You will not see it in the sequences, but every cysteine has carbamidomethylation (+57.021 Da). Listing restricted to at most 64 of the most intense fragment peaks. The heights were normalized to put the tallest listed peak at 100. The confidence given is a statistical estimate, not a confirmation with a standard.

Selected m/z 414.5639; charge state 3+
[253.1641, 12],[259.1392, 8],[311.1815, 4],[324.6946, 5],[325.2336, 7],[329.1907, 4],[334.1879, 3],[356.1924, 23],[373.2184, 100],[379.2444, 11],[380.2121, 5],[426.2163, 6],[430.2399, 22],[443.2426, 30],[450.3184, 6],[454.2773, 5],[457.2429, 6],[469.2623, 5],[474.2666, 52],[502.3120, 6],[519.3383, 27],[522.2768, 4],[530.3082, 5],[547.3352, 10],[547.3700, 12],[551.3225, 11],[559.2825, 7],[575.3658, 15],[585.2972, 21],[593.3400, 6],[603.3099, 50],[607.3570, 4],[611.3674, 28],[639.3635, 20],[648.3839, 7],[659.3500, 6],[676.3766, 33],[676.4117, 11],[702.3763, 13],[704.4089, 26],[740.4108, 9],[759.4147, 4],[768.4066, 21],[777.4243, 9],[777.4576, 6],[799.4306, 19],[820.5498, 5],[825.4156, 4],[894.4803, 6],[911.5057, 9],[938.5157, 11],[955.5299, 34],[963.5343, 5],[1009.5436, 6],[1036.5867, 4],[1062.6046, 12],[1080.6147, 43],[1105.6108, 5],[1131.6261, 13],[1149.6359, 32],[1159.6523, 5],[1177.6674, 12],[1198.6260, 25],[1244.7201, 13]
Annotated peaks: no ion series assigned
Top candidate: unidentified

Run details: Sampled organism(s): Homo sapiens. The study asks how hypoxia promotes glycolysis beyond HIF-1-driven transcription of glycolytic enzymes. Rate-limiting glycolytic enzymes were immunoprecipitated from Caco-2 intestinal epithelial cells kept in normoxia or hypoxia (1% O2), and their interactomes were analysed by mass spectrometry. Sample details: strain: Caco-2; material: cells. Protein cleavage by trypsin. Run on Q Exactive. Note that fragments of known charge are reported as if singly charged.